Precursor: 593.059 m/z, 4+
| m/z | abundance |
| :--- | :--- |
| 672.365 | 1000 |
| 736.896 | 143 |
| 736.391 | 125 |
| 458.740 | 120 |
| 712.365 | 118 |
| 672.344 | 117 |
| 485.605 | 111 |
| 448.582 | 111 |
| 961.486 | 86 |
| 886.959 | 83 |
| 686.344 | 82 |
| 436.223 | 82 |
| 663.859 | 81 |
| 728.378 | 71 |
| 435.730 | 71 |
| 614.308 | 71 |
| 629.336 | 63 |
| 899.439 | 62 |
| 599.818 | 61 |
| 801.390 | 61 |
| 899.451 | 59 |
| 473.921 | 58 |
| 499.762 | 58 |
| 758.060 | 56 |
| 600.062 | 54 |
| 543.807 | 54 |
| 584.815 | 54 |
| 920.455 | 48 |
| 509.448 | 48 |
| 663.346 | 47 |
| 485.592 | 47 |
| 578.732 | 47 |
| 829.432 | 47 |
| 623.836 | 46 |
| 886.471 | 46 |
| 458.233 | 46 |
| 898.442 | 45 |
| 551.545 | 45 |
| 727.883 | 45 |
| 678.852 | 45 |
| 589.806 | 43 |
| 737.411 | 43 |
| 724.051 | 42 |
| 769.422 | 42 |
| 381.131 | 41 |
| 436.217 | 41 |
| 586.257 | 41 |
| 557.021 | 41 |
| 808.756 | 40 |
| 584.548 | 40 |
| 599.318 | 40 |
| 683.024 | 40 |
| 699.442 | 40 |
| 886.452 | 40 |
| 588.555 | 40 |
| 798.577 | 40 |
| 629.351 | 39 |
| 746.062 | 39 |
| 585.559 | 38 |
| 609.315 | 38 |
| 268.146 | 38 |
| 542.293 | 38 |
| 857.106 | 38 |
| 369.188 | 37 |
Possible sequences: {"PSKPSTGGWQPLRFDGGAFHVK": "90%"}
Formula: C109H161N31O29
Bonds covered: 8 of 21
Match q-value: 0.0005
Source protein: Hydroxyproline dehydrogenase (Prodh2, Q8VCZ9)
Residues: 11-32
Protein's organism: Mus musculus
Residues the ladder does not order: S2-K3, P4-T6, L12-A18, F19-K22
Peak labels: y12(3+) 448.582, internal-PSTGGW 586.257, p-18(4+) 588.555, y11(2+) 623.836, internal-PLRFD 629.336, y12-17(2+) 663.859, y12(2+) 672.365, y19(3+) 686.344, b8 712.365, y13-17(2+) 727.883, y13-17(2+) iso1 728.378, y13(2+) 736.391, y13(2+) iso1 736.896, y21(3+) 758.060, y14(2+) 829.432, y16(2+) 886.452, y16(2+) iso1 886.959, b9 898.442, b18(2+) 920.455

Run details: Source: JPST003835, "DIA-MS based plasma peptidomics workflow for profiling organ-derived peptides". Sample origin: Mus musculus. Conditions of this sample: material: liver; extract: endogenous peptide extract. Digestion: none; peptides measured without protease treatment. Mass spectrometer used: timsTOF HT.